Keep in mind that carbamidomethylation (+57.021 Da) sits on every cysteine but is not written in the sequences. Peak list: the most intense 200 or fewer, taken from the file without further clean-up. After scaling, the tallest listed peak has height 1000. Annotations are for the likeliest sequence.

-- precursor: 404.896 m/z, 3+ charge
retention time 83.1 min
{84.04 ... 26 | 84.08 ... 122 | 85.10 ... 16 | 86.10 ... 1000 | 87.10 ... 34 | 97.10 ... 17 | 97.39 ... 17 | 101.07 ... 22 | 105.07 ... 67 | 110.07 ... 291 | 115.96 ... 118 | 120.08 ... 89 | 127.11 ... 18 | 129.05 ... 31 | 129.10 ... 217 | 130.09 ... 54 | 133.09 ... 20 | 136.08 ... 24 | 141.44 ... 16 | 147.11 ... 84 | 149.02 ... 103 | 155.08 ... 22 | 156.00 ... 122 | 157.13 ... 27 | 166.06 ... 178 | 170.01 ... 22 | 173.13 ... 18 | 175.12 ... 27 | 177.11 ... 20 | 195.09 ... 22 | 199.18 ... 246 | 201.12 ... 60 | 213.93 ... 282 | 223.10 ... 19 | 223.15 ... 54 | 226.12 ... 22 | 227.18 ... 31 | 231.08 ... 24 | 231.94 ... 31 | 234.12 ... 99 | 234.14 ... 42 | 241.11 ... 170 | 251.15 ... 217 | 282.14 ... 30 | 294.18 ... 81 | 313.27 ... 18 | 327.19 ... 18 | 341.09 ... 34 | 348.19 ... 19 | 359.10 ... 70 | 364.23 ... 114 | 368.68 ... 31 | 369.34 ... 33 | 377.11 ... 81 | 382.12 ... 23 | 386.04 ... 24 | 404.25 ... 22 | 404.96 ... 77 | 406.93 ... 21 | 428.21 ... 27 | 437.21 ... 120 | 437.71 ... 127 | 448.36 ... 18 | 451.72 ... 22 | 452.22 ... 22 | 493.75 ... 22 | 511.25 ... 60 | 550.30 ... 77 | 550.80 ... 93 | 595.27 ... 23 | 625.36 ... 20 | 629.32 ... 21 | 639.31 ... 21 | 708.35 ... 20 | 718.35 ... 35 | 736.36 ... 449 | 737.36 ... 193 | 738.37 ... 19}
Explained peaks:
ion	m/z
y1 +K	147.11
y2 +S	234.14
y3 +N	348.19
y4 +Y	511.25
y5 +Q	639.31
y6 +P	736.36
y6++	368.68
y7++ +H	437.21
y8++ +I	493.75
y9++ +I	550.30
b2 +II	227.18
y1-H2O	129.10
y1-NH3	130.09
y6-H2O	718.35
y7-H2O++	428.21
a2	199.18
internal IH-CO	223.15
internal PQ	226.12
internal IH	251.15
internal IIH	364.23
immonium Q-NH3	84.04
immonium K-NH3	84.08
immonium L/I	86.10
immonium Q	101.07
immonium H	110.07
immonium Y	136.08
immonium L/I M+1	87.10
y7++ M+1	437.71
y9++ M+1	550.80
y6 M+1	737.36
y6 M+2	738.37
Proposed peptides:
* IIIHPQYNSK	very high, 99%
Molecular formula: C56H89N15O15 | Calculated mass: 1211.6663 Da | Bond coverage: 9 of 9 | Source protein: limulus clotting factor C (NEZAVI_LOCUS14981, A0A9P0MWT7) | Organism: Nezara viridula | Observed mass: 1211.666 Da

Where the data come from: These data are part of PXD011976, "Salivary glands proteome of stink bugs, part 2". Origin (species): Nezara viridula. Experimental condition: material: salivary glands; sex and stage: mature female; extract: soluble protein extract, trypsin digest. Proteins were proteolysed with trypsin. Run on Q Exactive Plus.